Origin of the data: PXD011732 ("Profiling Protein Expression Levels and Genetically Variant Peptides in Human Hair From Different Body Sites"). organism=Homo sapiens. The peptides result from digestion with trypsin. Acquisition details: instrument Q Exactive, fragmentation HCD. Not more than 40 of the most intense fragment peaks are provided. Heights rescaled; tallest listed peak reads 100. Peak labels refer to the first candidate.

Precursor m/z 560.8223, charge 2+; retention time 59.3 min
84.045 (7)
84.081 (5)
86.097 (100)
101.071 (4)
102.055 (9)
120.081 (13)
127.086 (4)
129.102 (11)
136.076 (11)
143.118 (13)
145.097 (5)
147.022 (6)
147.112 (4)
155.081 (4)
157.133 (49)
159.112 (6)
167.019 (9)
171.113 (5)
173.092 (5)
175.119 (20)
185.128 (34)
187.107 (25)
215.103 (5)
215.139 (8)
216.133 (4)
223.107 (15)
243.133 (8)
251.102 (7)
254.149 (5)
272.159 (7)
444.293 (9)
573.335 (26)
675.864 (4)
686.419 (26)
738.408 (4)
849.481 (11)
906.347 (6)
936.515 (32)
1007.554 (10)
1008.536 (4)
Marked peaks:
84.045	imm E-H2O
86.097	imm L/I
102.055	imm E
136.076	imm Y
143.118	imm K(ac)
157.133	a2
175.119	y1
185.128	b2
215.139	internal-LE-CO
223.107	internal-SY-CO
243.133	internal-LE
251.102	internal-SY
254.149	b3-H2O
272.159	b3
444.293	y3
573.335	y4
686.419	y5
849.481	y6
936.515	y7
1007.554	y8
Matches: {"LASYLEK[Acetyl]VR": 0.90}
Mods: acetylation on K7; Elemental formula: C51H85N13O15; Calculated monoisotopic mass: 1119.6288 Da; Precursor mass error: +1.1 ppm; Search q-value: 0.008